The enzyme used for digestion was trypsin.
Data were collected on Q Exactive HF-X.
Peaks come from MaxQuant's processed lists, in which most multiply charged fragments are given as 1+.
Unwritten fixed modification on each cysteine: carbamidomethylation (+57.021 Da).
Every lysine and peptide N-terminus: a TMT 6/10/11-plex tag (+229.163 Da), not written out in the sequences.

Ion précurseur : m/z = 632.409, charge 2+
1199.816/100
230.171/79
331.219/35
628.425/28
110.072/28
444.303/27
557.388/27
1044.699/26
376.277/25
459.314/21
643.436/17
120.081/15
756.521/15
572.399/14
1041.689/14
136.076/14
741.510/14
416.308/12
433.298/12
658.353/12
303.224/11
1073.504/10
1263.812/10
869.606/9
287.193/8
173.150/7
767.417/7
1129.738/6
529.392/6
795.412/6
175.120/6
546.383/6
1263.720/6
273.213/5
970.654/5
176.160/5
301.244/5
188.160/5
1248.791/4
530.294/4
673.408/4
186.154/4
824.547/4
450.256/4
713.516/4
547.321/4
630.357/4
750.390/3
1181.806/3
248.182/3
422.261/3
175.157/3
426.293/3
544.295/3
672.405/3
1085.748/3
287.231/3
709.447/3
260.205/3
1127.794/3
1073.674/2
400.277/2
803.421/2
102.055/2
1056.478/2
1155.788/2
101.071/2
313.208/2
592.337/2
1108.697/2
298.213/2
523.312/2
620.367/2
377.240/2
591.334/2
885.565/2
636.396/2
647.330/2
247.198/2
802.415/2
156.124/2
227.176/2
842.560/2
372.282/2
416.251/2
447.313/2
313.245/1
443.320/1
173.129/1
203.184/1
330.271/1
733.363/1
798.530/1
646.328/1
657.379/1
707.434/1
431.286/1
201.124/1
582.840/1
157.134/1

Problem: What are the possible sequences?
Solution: TILALM[Oxidation]K (firm)

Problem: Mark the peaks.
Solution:
230.171: intact tag
298.213: internal ILA
303.224: a1
331.219: b1
376.277: y1
416.308: a2
426.293: b2-H2O
444.303: b2
459.314: y2-CH4SO
523.312: y2
529.392: a3
557.388: b3
572.399: y3-CH4SO
628.425: b4
636.396: y3
643.436: y4-CH4SO
707.434: y4
713.516: a5
741.510: b5
756.521: y5-CH4SO
824.547: b6-CH4SO
869.606: y6-CH4SO
1263.812: prec

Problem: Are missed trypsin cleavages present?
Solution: No, none.

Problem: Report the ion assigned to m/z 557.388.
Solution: mz=557.388; ion=b3; description=the first 3 residues (TIL), charge 1+

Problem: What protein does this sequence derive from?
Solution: Annexin A11 (ANXA11, P50995), residues 265 to 271.